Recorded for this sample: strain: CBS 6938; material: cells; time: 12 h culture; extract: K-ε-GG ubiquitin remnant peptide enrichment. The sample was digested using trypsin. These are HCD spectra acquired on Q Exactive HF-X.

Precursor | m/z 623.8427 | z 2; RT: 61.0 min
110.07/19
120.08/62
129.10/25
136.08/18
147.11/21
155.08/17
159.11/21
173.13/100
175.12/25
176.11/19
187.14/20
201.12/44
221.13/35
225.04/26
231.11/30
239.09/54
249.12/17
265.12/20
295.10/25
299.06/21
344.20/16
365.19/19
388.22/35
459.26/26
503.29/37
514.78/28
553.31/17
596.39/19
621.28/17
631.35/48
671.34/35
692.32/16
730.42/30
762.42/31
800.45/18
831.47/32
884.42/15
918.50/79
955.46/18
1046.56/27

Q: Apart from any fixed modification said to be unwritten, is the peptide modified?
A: Negative.

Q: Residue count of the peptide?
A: Residues: 11.

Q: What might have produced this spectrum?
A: SLQSTVQSLQR, 0.99

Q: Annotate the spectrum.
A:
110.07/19 n/a
120.08/62 n/a
129.10/25 n/a
136.08/18 n/a
147.11/21 n/a
155.08/17 n/a
159.11/21 n/a
173.13/100 a2
175.12/25 y1
176.11/19 n/a
187.14/20 n/a
201.12/44 b2
221.13/35 n/a
225.04/26 n/a
231.11/30 n/a
239.09/54 n/a
249.12/17 n/a
265.12/20 n/a
295.10/25 n/a
299.06/21 n/a
344.20/16 n/a
365.19/19 n/a
388.22/35 n/a
459.26/26 n/a
503.29/37 y4
514.78/28 y9-H2O++
553.31/17 n/a
596.39/19 n/a
621.28/17 n/a
631.35/48 y5
671.34/35 n/a
692.32/16 n/a
730.42/30 y6
762.42/31 n/a
800.45/18 n/a
831.47/32 y7
884.42/15 n/a
918.50/79 y8
955.46/18 n/a
1046.56/27 y9

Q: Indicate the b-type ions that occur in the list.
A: b2.

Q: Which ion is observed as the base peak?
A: The peak at m/z 173.13 belongs to a2, i.e. the first 2 residues (SL), charge 1+, minus CO.